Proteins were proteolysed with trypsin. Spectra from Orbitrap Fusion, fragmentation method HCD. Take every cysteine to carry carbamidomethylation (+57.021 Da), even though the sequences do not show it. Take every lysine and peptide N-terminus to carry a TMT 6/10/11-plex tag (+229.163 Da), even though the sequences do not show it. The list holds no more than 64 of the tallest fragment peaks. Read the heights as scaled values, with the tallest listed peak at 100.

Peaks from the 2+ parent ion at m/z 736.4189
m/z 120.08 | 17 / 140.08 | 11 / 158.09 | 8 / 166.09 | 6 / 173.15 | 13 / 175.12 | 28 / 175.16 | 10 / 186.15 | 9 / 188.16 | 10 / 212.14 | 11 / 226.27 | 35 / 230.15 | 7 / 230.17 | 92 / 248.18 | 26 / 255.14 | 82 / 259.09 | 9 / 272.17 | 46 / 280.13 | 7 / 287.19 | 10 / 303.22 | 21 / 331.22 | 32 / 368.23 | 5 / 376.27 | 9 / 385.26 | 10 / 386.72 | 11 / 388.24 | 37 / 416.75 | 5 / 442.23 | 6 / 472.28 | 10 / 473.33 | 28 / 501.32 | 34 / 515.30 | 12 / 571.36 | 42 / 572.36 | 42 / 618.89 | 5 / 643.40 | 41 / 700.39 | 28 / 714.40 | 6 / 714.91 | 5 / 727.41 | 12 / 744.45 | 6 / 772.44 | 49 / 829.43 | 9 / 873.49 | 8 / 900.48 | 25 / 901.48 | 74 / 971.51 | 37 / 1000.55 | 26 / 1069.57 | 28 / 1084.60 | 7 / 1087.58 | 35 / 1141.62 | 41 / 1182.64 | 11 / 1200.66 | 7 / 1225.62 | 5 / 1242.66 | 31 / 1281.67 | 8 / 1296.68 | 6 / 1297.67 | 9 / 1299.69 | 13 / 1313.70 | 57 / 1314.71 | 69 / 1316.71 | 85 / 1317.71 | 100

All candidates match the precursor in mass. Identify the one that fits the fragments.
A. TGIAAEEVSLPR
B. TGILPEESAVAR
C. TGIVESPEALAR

A, namely TGIAAEEVSLPR. Matched fragment ions of the b and y series: 21 for A, 7 for B and 7 for C.

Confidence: 99%
Peak labels: 158.09 [y1-NH3]; 175.12 [y1]; 230.17 [tag ion]; 255.14 [y2-NH3]; 259.09 [internal EE]; 272.17 [y2]; 303.22 [a1]; 331.22 [b1]; 368.23 [y3-NH3]; 385.26 [y3]; 388.24 [b2]; 442.23 [y8-NH3++]; 472.28 [y4]; 473.33 [a3]; 501.32 [b3]; 571.36 [y5]; 572.36 [b4]; 643.40 [b5]; 700.39 [y6]; 727.41 [precursor-H2O++]; 772.44 [b6]; 829.43 [y7]; 873.49 [a7]; 900.48 [y8]; 901.48 [b7]; 971.51 [y9]; 1000.55 [b8]; 1069.57 [b9-H2O]; 1084.60 [y10]; 1087.58 [b9]; 1141.62 [y11]; 1182.64 [b10-H2O]; 1200.66 [b10]